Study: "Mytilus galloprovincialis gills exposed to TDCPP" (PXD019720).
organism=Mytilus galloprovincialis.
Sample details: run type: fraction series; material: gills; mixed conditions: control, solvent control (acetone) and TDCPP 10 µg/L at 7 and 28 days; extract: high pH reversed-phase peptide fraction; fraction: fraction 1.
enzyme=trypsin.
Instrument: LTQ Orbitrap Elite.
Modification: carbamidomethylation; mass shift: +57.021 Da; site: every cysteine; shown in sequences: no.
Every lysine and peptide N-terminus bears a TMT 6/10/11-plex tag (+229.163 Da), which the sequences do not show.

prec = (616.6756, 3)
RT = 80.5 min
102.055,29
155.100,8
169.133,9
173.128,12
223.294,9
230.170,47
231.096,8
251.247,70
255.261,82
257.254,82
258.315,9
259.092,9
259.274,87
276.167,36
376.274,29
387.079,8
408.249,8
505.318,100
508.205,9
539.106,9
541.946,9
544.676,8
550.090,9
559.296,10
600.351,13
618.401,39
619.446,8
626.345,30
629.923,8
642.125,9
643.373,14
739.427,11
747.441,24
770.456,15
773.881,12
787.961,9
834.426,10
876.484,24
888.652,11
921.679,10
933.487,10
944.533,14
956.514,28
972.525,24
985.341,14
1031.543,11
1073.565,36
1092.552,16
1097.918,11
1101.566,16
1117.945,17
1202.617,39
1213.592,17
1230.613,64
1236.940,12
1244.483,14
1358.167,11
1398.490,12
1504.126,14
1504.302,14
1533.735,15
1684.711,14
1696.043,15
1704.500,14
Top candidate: RAGELSEEEIEK
Confidence in the match: 99%
Modified residues: only the fixed ones; Monoisotopic mass: 1847.0042 Da; Precursor error: +0.4 ppm; Intensity explained: 38%; Bond coverage: 7 of 11; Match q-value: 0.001; Protein's organism: Mytilus galloprovincialis; Neutral mass: 1847.005 Da
Identified fragments: {"102.055": "imm(E)", "230.170": "intact tag", "376.274": "y1", "505.318": "y2", "618.401": "y3", "626.345": "b4-17", "643.373": "b4", "739.427": "b5-17", "747.441": "y4", "876.484": "y5", "944.533": "a7", "972.525": "b7", "1092.552": "y7", "1101.566": "b8", "1202.617": "a9", "1213.592": "b9-17", "1230.613": "b9"}